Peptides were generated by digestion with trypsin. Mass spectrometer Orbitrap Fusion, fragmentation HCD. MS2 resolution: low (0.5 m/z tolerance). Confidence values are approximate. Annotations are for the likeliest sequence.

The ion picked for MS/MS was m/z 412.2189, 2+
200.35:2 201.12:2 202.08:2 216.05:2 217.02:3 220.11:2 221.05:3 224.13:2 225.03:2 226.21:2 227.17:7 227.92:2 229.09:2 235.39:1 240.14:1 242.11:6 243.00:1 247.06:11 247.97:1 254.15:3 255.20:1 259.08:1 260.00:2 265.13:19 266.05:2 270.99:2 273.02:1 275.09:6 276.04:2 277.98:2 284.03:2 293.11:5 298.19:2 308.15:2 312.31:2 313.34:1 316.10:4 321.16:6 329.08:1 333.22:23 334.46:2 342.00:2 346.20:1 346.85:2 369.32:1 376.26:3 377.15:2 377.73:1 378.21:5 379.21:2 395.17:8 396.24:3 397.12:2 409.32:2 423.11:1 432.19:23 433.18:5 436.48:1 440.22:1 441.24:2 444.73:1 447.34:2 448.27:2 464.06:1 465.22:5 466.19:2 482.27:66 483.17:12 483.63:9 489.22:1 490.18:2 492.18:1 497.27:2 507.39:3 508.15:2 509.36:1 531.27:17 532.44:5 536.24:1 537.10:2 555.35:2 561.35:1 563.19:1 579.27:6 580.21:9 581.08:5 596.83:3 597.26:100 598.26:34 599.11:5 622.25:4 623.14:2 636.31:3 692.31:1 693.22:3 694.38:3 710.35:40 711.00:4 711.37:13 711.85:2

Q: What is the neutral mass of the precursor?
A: Neutral mass = 2 × (m/z − 1.00728) = 822.423 Da.

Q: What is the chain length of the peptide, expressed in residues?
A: 7 residues.

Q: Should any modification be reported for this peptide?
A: No, there is none to report.

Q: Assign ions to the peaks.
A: 395.17 = y3, 482.27 = y4, 597.26 = y5, 710.35 = y6, 227.17 = b2, 321.16 = y2-NH3, 378.21 = y3-NH3, 465.22 = y4-NH3, 579.27 = y5-H2O, 580.21 = y5-NH3, 466.19 = y4-NH3 iso1, 483.17 = y4 iso1, 581.08 = y5-NH3 iso1, 598.26 = y5 iso1

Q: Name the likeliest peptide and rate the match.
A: IIDSGYR, probability 85%; another sequence or form, probability 15%